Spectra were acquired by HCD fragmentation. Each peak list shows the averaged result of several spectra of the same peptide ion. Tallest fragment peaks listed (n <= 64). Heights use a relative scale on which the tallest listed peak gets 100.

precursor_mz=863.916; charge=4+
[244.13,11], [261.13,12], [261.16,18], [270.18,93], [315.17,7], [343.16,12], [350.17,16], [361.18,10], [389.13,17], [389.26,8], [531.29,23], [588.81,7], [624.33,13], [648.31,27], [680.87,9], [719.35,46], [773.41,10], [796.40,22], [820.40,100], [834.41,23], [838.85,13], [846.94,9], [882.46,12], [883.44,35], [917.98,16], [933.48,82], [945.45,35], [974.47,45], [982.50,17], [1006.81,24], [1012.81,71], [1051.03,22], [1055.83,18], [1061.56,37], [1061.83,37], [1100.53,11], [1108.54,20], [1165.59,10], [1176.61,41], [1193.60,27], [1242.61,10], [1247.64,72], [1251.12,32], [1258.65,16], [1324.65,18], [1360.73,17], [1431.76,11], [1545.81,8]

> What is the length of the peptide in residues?
Number of residues: 33.

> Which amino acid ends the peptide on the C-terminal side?
Arginine, i.e. R.

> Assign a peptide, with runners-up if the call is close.
GVLFN[Deamidated]SGEFN[Deamidated]GLDHEAAFNAIADKLTAMGVGER
Certainty: secure, 99%

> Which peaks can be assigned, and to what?
y3 (361.18), y6 (648.31), y7 (719.35), y8 (820.40), y9 (933.48), y10++ (531.29), y11 (1176.61), y11++ (588.81), y12 (1247.64), y12++ (624.33), y13 (1360.73), y13++ (680.87), y14 (1431.76), y15 (1545.81), y15++ (773.41), y16++ (846.94), y17++ (882.46), y18++ (917.98), y19++ (982.50), y20++ (1051.03), y21++ (1108.54), y23++ (1193.60), y24++ (1251.12), y24+++ (834.41), y25++ (1324.65), y25+++ (883.44), y27+++ (945.45), y28+++ (974.47), y29+++ (1012.81), y30+++ (1061.83), b3 (270.18), y24-NH3++ (1242.61), internal-DK (244.13), internal-LF (261.16), internal-ADK (315.17), internal-GVGE (343.16), internal-N[Deamidated]SGE (389.13)